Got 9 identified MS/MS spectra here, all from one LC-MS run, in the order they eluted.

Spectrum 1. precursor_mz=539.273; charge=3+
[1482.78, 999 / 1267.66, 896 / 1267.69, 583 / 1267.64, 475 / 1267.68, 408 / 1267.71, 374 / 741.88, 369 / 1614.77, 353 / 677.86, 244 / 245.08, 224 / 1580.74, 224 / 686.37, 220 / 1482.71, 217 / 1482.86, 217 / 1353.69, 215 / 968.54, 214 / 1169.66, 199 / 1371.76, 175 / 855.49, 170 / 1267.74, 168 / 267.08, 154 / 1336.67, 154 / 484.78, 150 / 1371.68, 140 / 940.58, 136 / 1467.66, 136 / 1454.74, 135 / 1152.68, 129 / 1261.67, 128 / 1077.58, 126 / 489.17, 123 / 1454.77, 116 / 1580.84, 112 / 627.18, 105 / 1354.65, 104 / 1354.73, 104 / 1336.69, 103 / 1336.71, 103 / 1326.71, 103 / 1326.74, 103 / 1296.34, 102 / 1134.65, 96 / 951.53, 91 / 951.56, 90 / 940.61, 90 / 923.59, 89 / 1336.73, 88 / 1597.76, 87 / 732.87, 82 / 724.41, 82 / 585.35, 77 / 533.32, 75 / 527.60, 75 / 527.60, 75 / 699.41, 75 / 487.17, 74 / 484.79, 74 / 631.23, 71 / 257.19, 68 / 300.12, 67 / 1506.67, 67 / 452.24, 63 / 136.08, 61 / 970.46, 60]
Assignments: 245.08 y2-NH3; 300.12 internal PSD; 484.79 b8 2+; 533.32 b9 2+; 585.35 b5; 631.23 y6-NH3; 677.86 b12 2+; 724.41 b6-NH3; 732.87 b13-H2O 2+; 741.88 b13 2+; 855.49 b7; 940.58 a8; 951.53 b8-NH3; 968.54 b8; 1134.65 b10-H2O; 1152.68 b10; 1267.68 b11; 1326.71 a12; 1336.69 b12-H2O; 1354.73 b12; 1454.77 a13; 1482.78 b13
First choice: LRSLDRNLPSDSQD - 0.95

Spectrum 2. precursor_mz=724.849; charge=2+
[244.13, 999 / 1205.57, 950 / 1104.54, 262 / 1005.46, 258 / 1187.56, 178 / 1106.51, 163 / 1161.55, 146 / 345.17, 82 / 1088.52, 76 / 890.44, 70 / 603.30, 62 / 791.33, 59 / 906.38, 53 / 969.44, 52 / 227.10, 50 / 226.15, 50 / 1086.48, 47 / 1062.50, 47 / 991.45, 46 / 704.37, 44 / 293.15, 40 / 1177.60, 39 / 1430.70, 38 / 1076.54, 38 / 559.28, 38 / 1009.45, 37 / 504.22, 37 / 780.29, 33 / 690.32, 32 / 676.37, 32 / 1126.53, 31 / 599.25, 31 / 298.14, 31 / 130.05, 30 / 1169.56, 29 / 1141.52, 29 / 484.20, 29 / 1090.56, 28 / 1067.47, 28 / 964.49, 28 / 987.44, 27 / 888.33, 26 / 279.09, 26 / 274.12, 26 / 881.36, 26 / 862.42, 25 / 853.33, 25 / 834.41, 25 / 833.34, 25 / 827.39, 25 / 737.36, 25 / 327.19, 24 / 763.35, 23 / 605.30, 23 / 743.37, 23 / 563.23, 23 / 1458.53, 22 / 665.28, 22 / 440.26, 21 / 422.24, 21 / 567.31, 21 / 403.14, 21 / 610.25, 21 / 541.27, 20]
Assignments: 130.05 y1-NH3; 227.10 y2-NH3; 244.13 y2; 279.09 internal DY; 345.17 y3; 422.24 b4-H2O; 440.26 b4; 541.27 y5-H2O; 559.28 y5; 603.30 b5; 605.30 internal PKDYT; 676.37 a6; 704.37 b6; 743.37 b7-H2O; 862.42 a8; 890.44 b8; 987.44 b9-H2O; 991.45 y9-H2O; 1005.46 b9; 1009.45 y9; 1076.54 a10; 1086.48 b10-H2O; 1104.54 b10; 1187.56 b11-H2O; 1205.57 b11
First choice: VPKDYTGEDVTPQ - 0.98

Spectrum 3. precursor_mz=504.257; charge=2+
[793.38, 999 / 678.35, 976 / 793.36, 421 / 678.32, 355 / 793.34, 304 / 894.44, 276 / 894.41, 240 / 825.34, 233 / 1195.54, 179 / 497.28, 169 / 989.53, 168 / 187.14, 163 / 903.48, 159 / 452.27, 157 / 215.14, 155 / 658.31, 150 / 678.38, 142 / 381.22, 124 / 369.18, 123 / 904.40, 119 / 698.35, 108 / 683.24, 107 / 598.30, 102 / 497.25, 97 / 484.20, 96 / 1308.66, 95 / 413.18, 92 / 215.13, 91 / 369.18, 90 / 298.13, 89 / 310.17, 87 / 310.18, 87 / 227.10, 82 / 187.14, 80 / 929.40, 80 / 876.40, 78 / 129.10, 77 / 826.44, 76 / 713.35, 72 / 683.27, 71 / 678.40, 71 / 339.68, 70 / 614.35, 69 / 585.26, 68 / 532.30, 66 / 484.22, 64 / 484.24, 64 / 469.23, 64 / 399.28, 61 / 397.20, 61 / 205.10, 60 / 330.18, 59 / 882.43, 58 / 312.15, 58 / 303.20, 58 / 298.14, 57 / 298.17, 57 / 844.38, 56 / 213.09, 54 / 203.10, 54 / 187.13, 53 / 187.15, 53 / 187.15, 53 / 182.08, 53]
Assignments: 182.08 y1; 187.14 a2; 215.14 b2; 298.14 internal PEA; 310.17 y2; 312.15 b3-H2O; 330.18 b3; 339.68 y6 2+; 369.18 internal PEAA; 381.22 y3; 397.20 y7 2+; 413.18 internal DPEA; 452.27 y4; 497.28 internal PEAAK; 678.35 y6; 698.35 b7; 793.38 y7; 826.44 b8; 876.40 y8-H2O; 894.41 y8
First choice: LTDPEAAKY - 0.95

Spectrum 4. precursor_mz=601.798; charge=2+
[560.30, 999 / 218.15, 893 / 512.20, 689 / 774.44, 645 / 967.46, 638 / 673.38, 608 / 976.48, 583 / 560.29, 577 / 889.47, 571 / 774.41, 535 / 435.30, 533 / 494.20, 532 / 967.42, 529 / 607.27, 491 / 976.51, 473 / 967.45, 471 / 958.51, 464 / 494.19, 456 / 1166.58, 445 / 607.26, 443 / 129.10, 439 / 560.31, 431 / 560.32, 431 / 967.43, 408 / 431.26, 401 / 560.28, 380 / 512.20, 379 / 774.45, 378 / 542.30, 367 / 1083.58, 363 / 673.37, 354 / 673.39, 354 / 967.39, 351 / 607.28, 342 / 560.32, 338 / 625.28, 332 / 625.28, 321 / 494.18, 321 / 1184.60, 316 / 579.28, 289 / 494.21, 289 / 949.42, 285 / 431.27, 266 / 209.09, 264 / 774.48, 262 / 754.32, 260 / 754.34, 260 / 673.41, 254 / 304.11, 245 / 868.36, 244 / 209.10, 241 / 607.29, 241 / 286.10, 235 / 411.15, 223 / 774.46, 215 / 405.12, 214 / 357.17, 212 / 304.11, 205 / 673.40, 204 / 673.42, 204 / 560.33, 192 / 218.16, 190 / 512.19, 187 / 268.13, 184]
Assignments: 209.09 b2-H2O; 218.15 y2; 286.10 internal SDT-H2O; 304.11 internal SDT; 411.15 b4-H2O; 431.26 y4; 512.20 b5-H2O; 542.30 y5-H2O; 560.31 y5; 625.28 b6-H2O; 673.38 y6; 754.32 b7-H2O; 774.44 y7; 868.36 b8-H2O; 889.47 y8; 967.43 b9-H2O; 976.48 y9
First choice: EPSDTIENVKA - 0.99

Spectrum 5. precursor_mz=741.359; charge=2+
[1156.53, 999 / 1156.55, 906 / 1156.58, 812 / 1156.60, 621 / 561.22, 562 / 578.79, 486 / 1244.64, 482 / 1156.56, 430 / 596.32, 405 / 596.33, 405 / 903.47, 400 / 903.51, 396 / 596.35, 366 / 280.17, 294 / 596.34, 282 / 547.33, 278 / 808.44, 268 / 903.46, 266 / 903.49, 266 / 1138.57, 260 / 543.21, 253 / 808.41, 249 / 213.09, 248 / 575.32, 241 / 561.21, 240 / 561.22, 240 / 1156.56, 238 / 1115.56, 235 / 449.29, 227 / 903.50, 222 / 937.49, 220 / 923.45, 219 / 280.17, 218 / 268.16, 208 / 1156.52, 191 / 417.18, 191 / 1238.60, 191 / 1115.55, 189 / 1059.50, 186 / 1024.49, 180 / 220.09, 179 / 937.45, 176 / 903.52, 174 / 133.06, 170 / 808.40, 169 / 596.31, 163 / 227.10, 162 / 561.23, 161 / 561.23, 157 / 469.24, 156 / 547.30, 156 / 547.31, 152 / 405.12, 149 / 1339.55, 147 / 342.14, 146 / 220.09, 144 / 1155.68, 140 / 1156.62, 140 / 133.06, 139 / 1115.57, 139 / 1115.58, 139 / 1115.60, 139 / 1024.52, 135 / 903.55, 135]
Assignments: 133.06 y1; 220.09 y2; 227.10 b2; 543.21 y5-H2O; 561.22 y5; 575.32 b6-H2O; 578.79 y11 2+; 596.34 internal PGIKAE; 903.49 b9-H2O; 1059.50 y10; 1115.57 b11-H2O; 1138.57 y11-H2O; 1156.55 y11; 1238.60 y12-NH3; 1244.64 b12-H2O
First choice: EPVPGIKAEPDESN - 0.90

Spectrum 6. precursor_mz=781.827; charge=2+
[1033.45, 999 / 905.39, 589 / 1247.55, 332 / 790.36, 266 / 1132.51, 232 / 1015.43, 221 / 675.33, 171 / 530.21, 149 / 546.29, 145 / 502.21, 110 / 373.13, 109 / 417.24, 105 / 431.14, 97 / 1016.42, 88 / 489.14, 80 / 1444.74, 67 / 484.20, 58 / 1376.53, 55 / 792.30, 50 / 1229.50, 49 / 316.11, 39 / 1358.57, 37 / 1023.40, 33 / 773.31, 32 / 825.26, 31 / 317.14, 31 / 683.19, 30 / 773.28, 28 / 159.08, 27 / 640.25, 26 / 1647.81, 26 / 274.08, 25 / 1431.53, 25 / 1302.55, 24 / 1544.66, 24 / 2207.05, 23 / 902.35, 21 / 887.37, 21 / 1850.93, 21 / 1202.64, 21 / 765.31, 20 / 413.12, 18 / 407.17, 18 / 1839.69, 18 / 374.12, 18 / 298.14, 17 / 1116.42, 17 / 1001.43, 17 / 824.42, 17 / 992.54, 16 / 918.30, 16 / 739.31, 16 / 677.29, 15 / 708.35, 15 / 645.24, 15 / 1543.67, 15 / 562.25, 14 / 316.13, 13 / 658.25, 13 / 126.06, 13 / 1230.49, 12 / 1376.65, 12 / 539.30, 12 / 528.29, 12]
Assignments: 159.08 a2; 316.11 b3; 374.12 internal EED; 413.12 b4-H2O; 417.24 y3; 431.14 b4; 489.14 internal DDEE; 502.21 a5; 528.29 y4-H2O; 530.21 b5; 546.29 y4; 640.25 b6-H2O; 658.25 b6; 675.33 y5; 773.28 b7; 773.31 parent-NH3 2+; 790.36 y6; 887.37 y7-H2O; 905.39 y7; 1015.43 y8-H2O; 1016.42 y8-NH3; 1033.45 y8; 1132.51 y9; 1229.50 y10-H2O; 1230.49 y10-NH3; 1247.55 y10; 1302.55 b11; 1358.57 y11-H2O; 1376.53 y11; 1431.53 b12
First choice: GEEDVQDDEEREL - 0.99

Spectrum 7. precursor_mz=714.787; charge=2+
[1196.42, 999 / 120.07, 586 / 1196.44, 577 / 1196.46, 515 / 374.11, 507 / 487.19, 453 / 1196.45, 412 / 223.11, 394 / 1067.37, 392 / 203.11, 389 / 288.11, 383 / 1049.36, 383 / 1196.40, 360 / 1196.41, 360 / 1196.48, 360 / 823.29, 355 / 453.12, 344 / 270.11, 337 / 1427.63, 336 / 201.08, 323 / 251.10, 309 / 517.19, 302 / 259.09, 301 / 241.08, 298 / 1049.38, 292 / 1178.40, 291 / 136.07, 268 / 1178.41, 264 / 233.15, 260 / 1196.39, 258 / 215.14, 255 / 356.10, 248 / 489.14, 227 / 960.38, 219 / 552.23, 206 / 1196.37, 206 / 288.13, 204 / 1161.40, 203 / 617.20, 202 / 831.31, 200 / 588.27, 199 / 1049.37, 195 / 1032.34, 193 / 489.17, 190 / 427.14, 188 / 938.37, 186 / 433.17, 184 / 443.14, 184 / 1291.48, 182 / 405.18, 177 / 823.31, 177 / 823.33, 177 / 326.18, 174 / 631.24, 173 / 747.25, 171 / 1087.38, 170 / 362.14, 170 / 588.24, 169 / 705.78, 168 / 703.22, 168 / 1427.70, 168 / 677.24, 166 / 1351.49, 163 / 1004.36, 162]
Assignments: 120.07 y1; 136.07 imm. Y; 201.08 b2; 215.14 y2-H2O; 233.15 y2; 270.11 b3-H2O; 288.11 b3; 356.10 internal EDE-H2O; 374.11 internal EDE; 433.17 b4-H2O; 588.24 y5-H2O; 677.24 b6-NH3; 705.78 parent-H2O 2+; 823.31 b7; 831.31 y7-H2O; 938.37 b8; 960.38 y8-H2O; 1049.37 b9-H2O; 1067.37 b9; 1178.41 b10-H2O; 1196.42 b10; 1291.48 b11-H2O
First choice: AESYENEDEELT - 0.99

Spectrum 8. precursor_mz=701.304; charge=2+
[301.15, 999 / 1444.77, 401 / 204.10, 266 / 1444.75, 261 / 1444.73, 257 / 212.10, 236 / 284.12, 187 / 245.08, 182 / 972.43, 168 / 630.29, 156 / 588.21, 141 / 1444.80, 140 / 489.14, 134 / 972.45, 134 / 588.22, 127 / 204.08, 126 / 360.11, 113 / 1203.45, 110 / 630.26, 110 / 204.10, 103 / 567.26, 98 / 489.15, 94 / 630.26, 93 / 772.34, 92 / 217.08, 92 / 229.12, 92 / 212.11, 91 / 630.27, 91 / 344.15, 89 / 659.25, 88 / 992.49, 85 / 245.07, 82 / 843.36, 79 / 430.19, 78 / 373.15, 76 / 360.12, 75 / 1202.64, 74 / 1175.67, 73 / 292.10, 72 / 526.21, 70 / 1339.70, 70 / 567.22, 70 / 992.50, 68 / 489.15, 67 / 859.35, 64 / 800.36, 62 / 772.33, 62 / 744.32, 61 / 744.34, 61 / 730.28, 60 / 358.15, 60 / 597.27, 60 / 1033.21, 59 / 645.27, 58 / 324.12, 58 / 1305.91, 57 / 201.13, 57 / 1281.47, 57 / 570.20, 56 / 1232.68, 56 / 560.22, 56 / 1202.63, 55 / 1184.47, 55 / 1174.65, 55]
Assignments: 201.13 a2; 204.10 y2; 229.12 b2; 284.12 y3-NH3; 301.15 y3; 344.15 internal DEV; 358.15 b3; 360.11 internal DED; 430.19 y4; 489.15 internal DEDE; 630.27 y6; 744.34 a7; 772.34 b7; 800.36 y8; 843.36 b8; 972.43 b9
First choice: IDEDEVAAEEPNA - 0.99

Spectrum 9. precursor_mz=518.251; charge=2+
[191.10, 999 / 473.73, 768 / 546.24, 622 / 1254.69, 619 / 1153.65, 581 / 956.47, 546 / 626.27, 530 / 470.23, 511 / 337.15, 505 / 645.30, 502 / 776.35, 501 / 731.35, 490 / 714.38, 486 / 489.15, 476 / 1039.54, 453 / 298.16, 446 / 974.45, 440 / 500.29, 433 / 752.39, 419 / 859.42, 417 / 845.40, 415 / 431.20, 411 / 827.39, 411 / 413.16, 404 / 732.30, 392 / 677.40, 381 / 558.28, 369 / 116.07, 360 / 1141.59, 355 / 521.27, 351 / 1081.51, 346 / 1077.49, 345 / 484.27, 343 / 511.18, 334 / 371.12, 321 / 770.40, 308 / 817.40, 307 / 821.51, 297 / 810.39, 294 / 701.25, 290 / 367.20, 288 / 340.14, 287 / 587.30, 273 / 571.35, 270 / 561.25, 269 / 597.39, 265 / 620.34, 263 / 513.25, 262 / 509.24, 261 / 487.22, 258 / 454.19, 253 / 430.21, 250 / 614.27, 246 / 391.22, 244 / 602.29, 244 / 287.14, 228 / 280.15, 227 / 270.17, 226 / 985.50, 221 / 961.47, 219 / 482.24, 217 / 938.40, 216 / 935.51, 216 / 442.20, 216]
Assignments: 191.10 y2; 287.14 b3; 391.22 y4; 413.16 b5-H2O; 431.20 b5; 509.24 parent-H2O 2+; 546.24 b6; 587.30 y6-H2O; 645.30 b7; 731.35 y8-H2O; 732.30 b8; 827.39 b9-H2O; 845.40 b9; 859.42 y9-H2O
First choice: SAQGSDVSLTA - 0.90

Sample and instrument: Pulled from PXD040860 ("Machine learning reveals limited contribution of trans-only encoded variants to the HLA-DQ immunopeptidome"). Sample from Homo sapiens. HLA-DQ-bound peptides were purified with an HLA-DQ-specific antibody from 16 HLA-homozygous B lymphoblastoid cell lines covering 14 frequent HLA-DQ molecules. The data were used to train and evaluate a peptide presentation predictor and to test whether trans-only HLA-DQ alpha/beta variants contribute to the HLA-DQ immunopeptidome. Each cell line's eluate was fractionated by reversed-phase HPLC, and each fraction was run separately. Recorded for this sample: run type: fraction series; strain: IHW09023; material: HLA-homozygous B lymphoblastoid cells; medium: RPMI with 15% fetal bovine serum and sodium pyruvate; extract: HLA-DQ-bound peptides (SPVL3 antibody affinity eluate); fraction: RP-HPLC fraction 17. The samples were not digested with a protease. Spectra from TripleTOF 5600.